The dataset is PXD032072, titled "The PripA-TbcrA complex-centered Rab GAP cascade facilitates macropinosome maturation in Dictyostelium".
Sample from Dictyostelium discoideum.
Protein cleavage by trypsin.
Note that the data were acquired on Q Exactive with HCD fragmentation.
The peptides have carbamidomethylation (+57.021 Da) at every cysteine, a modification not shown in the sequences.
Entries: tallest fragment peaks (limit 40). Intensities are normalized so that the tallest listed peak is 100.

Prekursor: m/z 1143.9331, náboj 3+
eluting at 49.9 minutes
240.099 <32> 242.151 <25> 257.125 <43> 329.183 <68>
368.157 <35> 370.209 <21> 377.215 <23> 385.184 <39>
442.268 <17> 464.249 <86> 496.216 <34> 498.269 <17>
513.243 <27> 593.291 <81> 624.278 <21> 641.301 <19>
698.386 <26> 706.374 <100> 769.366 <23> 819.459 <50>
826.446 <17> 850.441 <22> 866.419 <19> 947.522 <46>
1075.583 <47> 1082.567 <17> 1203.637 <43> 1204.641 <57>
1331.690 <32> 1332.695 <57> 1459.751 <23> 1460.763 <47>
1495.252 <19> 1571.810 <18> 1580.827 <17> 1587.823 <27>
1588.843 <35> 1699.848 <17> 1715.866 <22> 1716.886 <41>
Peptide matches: no confident match
Precursor neutral mass: 3428.777 Da